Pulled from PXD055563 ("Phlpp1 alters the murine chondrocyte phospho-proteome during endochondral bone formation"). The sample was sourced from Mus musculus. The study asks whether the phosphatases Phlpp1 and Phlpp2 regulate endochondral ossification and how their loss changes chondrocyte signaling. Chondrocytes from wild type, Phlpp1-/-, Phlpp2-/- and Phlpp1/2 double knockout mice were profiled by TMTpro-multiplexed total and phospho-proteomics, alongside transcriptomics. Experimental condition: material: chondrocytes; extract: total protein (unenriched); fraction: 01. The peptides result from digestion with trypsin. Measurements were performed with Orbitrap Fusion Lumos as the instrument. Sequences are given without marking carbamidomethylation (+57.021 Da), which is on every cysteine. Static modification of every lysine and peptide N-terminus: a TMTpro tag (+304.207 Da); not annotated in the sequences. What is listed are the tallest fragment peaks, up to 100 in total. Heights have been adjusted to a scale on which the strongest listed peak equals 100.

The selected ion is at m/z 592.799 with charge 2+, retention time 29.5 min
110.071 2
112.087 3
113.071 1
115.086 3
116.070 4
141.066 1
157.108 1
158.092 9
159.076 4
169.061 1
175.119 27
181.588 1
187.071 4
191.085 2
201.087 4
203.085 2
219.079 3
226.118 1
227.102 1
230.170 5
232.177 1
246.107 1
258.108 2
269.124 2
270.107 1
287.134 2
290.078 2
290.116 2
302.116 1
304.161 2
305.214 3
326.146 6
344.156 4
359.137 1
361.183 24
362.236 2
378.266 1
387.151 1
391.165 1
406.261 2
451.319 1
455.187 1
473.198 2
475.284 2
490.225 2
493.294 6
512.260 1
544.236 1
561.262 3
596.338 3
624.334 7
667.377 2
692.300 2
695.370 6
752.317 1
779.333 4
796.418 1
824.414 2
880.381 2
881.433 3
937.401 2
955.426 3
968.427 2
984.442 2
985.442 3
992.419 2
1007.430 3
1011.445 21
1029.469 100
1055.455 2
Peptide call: TSMAEGER, 0.99
Modified residues: only the fixed ones
Explained intensity: 39%
Source protein: DNA-directed RNA polymerases I and III subunit RPAC2 (Polr1d, P97304)
Ions assigned: [(112.087, "immonium R-NH3"), (157.108, "y1-H2O"), (158.092, "y1-NH3"), (175.119, "y1"), (258.108, "int(AEG)"), (287.134, "y2-NH3"), (290.116, "int(SMA)"), (304.161, "y2"), (305.214, "whole tag"), (344.156, "y3-NH3"), (361.183, "y3"), (378.266, "a1"), (387.151, "int(AEGE)"), (406.261, "b1"), (473.198, "y4-NH3"), (475.284, "b2-H2O"), (490.225, "y4"), (493.294, "b2"), (544.236, "y5-NH3"), (561.262, "y5"), (596.338, "a3"), (624.334, "b3"), (667.377, "a4"), (692.300, "y6"), (695.370, "b4"), (779.333, "y7"), (796.418, "a5"), (824.414, "b5"), (881.433, "b6")]